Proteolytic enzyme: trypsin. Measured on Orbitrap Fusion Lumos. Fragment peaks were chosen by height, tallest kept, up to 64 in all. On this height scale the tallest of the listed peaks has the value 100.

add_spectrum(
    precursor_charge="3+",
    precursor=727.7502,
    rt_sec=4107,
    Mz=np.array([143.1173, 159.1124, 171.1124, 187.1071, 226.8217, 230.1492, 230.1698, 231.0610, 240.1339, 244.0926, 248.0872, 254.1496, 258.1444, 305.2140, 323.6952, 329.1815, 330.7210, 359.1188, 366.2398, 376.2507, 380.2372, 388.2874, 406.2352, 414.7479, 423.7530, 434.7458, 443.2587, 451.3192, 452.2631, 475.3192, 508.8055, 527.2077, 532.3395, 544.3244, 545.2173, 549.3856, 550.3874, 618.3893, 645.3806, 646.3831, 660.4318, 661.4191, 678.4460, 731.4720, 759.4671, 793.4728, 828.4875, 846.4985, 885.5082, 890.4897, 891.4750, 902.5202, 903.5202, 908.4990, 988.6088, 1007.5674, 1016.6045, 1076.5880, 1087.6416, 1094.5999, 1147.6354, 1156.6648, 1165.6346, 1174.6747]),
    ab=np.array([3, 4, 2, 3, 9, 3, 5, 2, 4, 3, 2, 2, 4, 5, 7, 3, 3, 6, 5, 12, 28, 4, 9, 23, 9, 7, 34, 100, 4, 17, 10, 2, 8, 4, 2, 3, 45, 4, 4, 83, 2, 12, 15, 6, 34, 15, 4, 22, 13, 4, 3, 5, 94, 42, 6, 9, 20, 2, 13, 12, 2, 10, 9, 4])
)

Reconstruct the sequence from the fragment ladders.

Precursor neutral mass is 2180.229 Da (m/z 727.7502, charge state 3+).

y series, C-terminal end first, starting from the mass of water plus a proton (19.018):
y1 451.3192: +432.3014 = K(+304.21)
y2 550.3874: +99.0682 = V
y3 678.4460: +128.0586 = Q
y4 793.4728: +115.0268 = D
y5 908.4990: +115.0262 = D
y6 1007.5674: +99.0684 = V
y7 1094.5999: +87.0325 = S
y8 1165.6346: +71.0347 = A
Spacing between the final y ion and MH+: 1015.60 = an unassigned stretch

b series | from N-terminus | start H+ (1.007):
b1 376.2507: +375.2434 = A with the terminal +304.21
b2 475.3192: +99.0685 = V
b3 532.3395: +57.0203 = G
b4 646.3831: +114.0436 = N
b5 759.4671: +113.0840 = L/I
b6 846.4985: +87.0314 = S
b7 903.5202: +57.0217 = G
b8 1016.6045: +113.0843 = L/I
b9 1087.6416: +71.0371 = A
b10 1174.6747: +87.0331 = S

With a calculated mass of 2180.230 Da, (+304.21)-AVGNISGIASVDDQVK(+304.21) is the matched peptide. The mass differences alone cannot distinguish L from I.

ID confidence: secure
Peak labels: internal-GI-CO = 143.1173, internal-SV-CO = 159.1124, internal-GI = 171.1124, internal-SV = 187.1071, internal-DD = 231.0610, internal-ISG-H2O = 240.1339, internal-DQ = 244.0926, internal-ISG = 258.1444, tag ion = 305.2140, internal-SGIA = 329.1815, internal-DDQ = 359.1188, b1 = 376.2507, y1 = 451.3192, b2 = 475.3192, b3 = 532.3395, y2 = 550.3874, a4 = 618.3893, b4 = 646.3831, y3-H2O = 660.4318, y3-NH3 = 661.4191, y3 = 678.4460, a5 = 731.4720, b5 = 759.4671, y4 = 793.4728, b6-H2O = 828.4875, b6 = 846.4985, b7-H2O = 885.5082, y5-H2O = 890.4897, y5-NH3 = 891.4750, b7 = 903.5202, y5 = 908.4990, a8 = 988.6088, y6 = 1007.5674, b8 = 1016.6045, y7-H2O = 1076.5880, b9 = 1087.6416, y7 = 1094.5999, y8-H2O = 1147.6354, b10-H2O = 1156.6648, y8 = 1165.6346, b10 = 1174.6747